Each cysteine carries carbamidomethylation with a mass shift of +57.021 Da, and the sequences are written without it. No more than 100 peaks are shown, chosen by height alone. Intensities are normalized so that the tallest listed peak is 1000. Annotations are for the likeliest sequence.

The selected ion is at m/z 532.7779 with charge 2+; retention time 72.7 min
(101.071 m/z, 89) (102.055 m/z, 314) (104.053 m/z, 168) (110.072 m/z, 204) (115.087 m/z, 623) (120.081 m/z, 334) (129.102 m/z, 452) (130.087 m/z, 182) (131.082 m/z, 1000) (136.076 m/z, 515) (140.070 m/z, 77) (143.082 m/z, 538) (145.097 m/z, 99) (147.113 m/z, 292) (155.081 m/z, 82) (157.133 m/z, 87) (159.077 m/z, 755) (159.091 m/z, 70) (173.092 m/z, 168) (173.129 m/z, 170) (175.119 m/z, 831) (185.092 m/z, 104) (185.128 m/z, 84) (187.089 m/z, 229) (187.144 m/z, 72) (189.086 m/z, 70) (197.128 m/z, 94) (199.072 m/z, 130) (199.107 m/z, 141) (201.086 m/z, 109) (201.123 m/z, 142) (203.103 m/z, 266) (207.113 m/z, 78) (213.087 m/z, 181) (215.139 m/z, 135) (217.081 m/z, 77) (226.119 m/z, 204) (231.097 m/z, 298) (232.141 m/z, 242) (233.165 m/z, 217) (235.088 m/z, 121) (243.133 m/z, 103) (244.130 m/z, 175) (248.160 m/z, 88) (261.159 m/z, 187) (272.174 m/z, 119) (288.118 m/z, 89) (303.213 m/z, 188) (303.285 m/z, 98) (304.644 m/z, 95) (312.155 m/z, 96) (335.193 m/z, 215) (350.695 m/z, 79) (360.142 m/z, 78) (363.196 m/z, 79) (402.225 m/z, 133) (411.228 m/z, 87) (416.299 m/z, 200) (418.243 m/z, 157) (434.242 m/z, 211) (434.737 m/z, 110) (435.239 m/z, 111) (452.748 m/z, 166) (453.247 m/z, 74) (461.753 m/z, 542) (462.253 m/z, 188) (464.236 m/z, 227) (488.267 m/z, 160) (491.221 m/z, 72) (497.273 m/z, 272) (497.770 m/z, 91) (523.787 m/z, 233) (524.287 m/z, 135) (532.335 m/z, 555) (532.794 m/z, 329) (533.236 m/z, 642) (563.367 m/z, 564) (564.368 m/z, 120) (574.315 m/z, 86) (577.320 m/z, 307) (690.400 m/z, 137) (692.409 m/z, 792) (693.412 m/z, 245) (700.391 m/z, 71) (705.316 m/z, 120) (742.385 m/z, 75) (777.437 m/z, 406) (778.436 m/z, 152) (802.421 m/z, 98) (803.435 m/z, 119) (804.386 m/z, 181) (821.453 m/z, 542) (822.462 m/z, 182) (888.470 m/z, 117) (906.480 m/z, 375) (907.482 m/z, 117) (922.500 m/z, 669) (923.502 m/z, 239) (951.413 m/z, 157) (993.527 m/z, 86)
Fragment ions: 102.055 Imm-E, 129.102 y1-18, 130.087 y1-17, 131.082 a2, 147.113 y1, 159.077 b2, 248.160 y2, 288.118 b3, 335.193 y3, 464.236 y4, 577.320 y5, 690.400 y6, 777.437 y7, 778.436 y7 M+1, 888.470 y8-18, 906.480 y8, 907.482 y8 M+1
Proposed sequence: SAESLLESTK (prob. 99%)
Formula: C44H77N11O19; Intensity explained: 23%; Backbone bonds with an ion: 8 of 9; Protein: Isoform 12 of Sorbin and SH3 domain-containing protein 1 (SORBS1, Q9BX66-12); Organism: Homo sapiens

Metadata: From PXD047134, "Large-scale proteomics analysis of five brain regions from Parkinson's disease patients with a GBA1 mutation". The sample derives from Homo sapiens. Sample conditions: material: brain tissue; clinical group: idiopathic Parkinson's disease. The proteins were cleaved with trypsin. Instrument: Q Exactive HF; fragmentation: HCD.